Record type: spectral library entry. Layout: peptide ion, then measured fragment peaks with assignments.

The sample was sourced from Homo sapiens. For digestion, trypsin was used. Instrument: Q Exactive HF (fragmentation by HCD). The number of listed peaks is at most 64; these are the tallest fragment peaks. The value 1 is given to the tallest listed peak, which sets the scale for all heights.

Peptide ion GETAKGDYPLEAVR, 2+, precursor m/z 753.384
1260.156 = 0.04
1147.607 = 0.21 y10
1019.516 = 1.00 y9
973.500 = 0.05
962.494 = 0.15 y8
847.467 = 0.45 y7
774.641 = 0.04
725.268 = 0.17
710.008 = 0.07
684.404 = 0.24 y6
640.321 = 0.09
631.249 = 0.04
607.040 = 0.04
544.275 = 0.05 b6
520.118 = 0.05
494.137 = 0.05
474.271 = 0.04 y4
441.138 = 0.05
359.156 = 0.06 b4
346.124 = 0.07
345.224 = 0.11 y3
341.145 = 0.19 b4-H2O
313.150 = 0.07
303.061 = 0.10
303.040 = 0.14
296.102 = 0.19
288.120 = 0.21 b3
284.088 = 0.04
276.171 = 0.06
275.136 = 0.04
272.404 = 0.04
272.160 = 0.12
270.109 = 0.29 b3-H2O
260.198 = 0.07
260.107 = 0.05
258.109 = 0.25
257.125 = 0.19
244.094 = 0.06
241.082 = 0.12
240.098 = 0.05
223.071 = 0.06
217.082 = 0.06
213.086 = 0.06
201.123 = 0.04
201.086 = 0.05 internal-EA
200.140 = 0.19 internal-AK
199.180 = 0.05
187.072 = 0.19 b2
186.088 = 0.06
183.149 = 0.07
175.119 = 0.15 y1
173.092 = 0.05 internal-TA
171.113 = 0.04 internal-AV
159.113 = 0.06
159.076 = 0.11 a2
154.218 = 0.04
151.901 = 0.04
147.113 = 0.10
147.077 = 0.34
136.076 = 0.06 imm Y
130.050 = 0.38
129.102 = 0.95
129.066 = 0.05
120.081 = 0.05
Assignment confidence: very strong

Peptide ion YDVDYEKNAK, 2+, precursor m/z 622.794
1081.517 = 0.13 y9
1018.455 = 0.09
966.491 = 0.13 y8
958.493 = 0.14
917.523 = 0.10
889.864 = 0.09
867.419 = 0.35 y7
752.396 = 0.22 y6
710.087 = 0.10
679.338 = 0.09
677.772 = 0.08
642.061 = 0.08
589.329 = 0.11 y5
508.763 = 0.08
501.275 = 0.07
479.755 = 0.10
460.289 = 0.14 y4
409.999 = 0.08
313.104 = 0.10
303.053 = 0.42
295.094 = 0.21
279.098 = 0.58 b2
251.103 = 0.41 a2
233.092 = 0.19
231.097 = 0.10
215.103 = 0.16 internal-DV
207.111 = 0.08
197.129 = 0.08
194.192 = 0.07
187.108 = 0.16 internal-DV-CO
185.165 = 0.17
181.097 = 0.09
175.119 = 0.09
173.129 = 0.21
171.113 = 0.10
169.134 = 0.10
156.077 = 0.10
147.113 = 0.14 y1
136.076 = 1.00 imm Y
130.086 = 0.13 y1-NH3
130.050 = 0.11
129.102 = 1.00 y1-H2O
Assignment confidence: very strong